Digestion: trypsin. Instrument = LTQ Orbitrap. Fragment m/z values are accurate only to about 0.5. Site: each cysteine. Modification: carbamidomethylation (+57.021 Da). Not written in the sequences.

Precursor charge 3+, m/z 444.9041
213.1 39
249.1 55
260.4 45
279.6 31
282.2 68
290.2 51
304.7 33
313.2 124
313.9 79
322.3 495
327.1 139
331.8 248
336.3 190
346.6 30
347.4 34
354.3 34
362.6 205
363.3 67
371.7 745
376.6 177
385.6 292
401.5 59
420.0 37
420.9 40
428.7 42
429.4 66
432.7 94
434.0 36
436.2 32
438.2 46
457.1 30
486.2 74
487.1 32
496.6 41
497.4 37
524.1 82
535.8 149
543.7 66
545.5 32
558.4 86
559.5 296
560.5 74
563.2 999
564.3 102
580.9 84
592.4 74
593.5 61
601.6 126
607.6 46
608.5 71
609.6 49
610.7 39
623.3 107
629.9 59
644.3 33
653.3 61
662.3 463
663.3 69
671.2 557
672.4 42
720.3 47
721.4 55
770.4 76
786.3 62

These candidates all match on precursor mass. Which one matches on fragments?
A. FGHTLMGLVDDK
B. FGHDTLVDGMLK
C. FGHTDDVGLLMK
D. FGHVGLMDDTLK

Candidate B: FGHDTLVDGMLK. How many b and y ions does each candidate match? 5 for A, 14 for B, 5 for C and 7 for D.

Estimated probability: 99%
Marked peaks: 327.1 -> b6-H2O 2+, 331.8 -> y6 2+, 336.3 -> b6 2+, 376.6 -> b7-H2O 2+, 385.6 -> b7 2+, 457.1 -> b4, 563.2 -> y5, 564.3 -> y5 isotope, 653.3 -> b6-H2O, 662.3 -> y6, 663.3 -> y6 isotope, 671.2 -> b6, 672.4 -> b6 isotope, 770.4 -> b7